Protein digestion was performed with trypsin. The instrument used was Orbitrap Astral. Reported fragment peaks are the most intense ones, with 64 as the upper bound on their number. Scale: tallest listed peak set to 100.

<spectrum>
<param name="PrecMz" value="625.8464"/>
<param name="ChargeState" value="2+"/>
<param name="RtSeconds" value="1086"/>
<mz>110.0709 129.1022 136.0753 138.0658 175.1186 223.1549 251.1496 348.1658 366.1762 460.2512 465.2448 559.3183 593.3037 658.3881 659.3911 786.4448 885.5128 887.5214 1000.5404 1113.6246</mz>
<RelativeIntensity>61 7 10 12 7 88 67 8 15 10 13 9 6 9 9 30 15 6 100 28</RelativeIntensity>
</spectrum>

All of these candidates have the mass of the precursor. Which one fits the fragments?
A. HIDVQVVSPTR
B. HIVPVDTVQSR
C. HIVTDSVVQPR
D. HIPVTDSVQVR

Answer: A
Totals of matched b and y ions: 12 for A, 4 for B, 4 for C and 4 for D.

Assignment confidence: 0.99
Ions assigned: Imm-H at 110.0709, y1 at 175.1186, a2 at 223.1549, b2 at 251.1496, b3-H2O at 348.1658, b3 at 366.1762, y4 at 460.2512, b4 at 465.2448, y5 at 559.3183, b5 at 593.3037, y6 at 658.3881, y7 at 786.4448, y8 at 885.5128, y9 at 1000.5404, y10 at 1113.6246